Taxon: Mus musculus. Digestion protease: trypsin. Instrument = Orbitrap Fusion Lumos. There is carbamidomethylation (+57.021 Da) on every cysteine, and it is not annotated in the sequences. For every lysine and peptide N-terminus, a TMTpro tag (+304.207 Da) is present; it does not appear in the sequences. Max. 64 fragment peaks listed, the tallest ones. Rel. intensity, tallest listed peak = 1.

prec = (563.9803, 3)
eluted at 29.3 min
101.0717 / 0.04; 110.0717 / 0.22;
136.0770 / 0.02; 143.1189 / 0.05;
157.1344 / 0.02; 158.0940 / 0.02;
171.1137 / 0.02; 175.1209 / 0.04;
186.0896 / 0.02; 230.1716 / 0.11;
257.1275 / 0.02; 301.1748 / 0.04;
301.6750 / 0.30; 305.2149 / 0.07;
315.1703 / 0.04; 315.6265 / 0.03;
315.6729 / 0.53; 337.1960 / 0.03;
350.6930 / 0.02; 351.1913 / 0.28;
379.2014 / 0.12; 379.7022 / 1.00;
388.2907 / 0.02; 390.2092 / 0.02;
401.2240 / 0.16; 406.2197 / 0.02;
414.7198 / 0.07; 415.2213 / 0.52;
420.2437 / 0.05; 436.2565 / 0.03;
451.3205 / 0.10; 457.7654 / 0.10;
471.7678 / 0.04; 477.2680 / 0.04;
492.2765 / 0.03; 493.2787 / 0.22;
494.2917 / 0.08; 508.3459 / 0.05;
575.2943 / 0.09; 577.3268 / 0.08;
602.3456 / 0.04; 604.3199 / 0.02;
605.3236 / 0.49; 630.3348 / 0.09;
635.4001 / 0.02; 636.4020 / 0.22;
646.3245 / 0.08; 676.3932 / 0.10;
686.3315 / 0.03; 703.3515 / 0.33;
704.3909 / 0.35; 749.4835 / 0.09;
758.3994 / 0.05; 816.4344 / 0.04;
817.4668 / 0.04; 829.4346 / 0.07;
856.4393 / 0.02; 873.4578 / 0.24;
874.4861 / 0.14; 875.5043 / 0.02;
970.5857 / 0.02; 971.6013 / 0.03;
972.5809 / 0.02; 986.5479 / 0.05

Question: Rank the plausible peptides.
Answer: DGQVIGIGAGQQSR
Est. probability: 0.99

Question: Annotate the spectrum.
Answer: Imm-Q (101.0717), y_1-NH3 (158.0940), y_1 (175.1209), int. GAG (186.0896), int. AGQ (257.1275), whole tag (305.2149), y_3 (390.2092), b_1 (420.2437), b_2 (477.2680), y_5 (575.2943), a_3 (577.3268), b_3 (605.3236), y_6 (646.3245), a_4 (676.3932), y_7-NH3 (686.3315), y_7 (703.3515), b_4 (704.3909), y_8 (816.4344), b_5 (817.4668), y_9-NH3 (856.4393), y_9 (873.4578), b_6 (874.4861), y_10 (986.5479)
Further peaks fit a co-eluting peptide: MGHAGAIIAGGK, 3+, precursor 564.34. Ions: y_1 (451.3205), b_2 (493.2787), y_2 (508.3459), b_3 (630.3348), y_4 (636.4020), y_5 (749.4835), b_5 (758.3994), b_6 (829.4346)